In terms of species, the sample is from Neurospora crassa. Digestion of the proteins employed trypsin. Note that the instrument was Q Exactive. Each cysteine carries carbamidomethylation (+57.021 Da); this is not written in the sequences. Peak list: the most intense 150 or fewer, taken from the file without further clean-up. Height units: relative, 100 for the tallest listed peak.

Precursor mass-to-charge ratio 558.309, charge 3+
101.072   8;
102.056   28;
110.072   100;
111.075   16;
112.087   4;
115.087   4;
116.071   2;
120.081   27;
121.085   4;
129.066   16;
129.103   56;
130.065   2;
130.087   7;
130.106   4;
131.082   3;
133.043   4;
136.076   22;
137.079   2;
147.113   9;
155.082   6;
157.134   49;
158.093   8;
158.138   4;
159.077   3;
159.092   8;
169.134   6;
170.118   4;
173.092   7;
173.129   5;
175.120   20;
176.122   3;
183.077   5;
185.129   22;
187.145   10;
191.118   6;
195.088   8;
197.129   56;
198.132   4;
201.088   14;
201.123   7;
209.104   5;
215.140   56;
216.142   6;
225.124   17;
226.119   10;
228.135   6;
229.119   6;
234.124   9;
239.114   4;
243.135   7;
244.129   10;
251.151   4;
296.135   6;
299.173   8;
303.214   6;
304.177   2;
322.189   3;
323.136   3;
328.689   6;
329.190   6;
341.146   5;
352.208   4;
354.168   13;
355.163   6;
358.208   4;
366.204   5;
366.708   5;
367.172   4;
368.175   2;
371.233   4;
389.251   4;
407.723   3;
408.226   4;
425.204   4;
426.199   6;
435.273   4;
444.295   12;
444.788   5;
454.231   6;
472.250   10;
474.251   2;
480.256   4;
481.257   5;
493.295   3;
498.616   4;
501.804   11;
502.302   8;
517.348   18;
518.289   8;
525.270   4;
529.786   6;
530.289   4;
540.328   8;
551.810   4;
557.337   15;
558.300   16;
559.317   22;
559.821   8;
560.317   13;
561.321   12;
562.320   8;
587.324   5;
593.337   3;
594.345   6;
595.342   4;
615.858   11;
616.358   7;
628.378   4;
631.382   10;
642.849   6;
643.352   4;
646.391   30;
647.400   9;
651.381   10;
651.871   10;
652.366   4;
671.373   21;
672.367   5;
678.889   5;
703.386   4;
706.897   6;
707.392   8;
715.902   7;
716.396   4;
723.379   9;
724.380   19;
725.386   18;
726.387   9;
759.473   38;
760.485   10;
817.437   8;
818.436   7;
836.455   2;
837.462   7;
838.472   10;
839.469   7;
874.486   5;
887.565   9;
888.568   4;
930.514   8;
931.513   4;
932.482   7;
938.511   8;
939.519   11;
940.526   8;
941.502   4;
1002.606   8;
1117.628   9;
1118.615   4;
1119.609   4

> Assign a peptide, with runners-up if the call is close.
EIEALDDKLETIRK (confidence 99%)

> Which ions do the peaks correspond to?
102.056 -> a1 | 112.087 -> Imm-R-NH3 | 129.103 -> y1-H2O | 130.087 -> y1-NH3 | 130.106 -> y1-H2O isotope | 147.113 -> y1 | 215.140 -> a2 | 216.142 -> a2 isotope | 225.124 -> b2-H2O | 243.135 -> b2 | 303.214 -> y2 | 354.168 -> b3-H2O | 371.233 -> y6-H2O 2+ | 425.204 -> b4-H2O | 444.295 -> y7 2+ | 493.295 -> y8-NH3 2+ | 501.804 -> y8 2+ | 502.302 -> y8 2+ isotope | 517.348 -> y4 | 615.858 -> y10 2+ | 616.358 -> y10 2+ isotope | 628.378 -> y5-H2O | 646.391 -> y5 | 647.400 -> y5 isotope | 651.381 -> y11 2+ | 706.897 -> y12-H2O 2+ | 707.392 -> y12-NH3 2+ | 715.902 -> y12 2+ | 759.473 -> y6 | 887.565 -> y7 | 888.568 -> y7 isotope | 1002.606 -> y8 | 1117.628 -> y9

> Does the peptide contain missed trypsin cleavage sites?
2 left uncut: after K8 and R13.

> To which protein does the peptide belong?
Prefoldin subunit 4 (NCU03401, Q7RY10), residues 102 to 115.

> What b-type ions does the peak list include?
b2.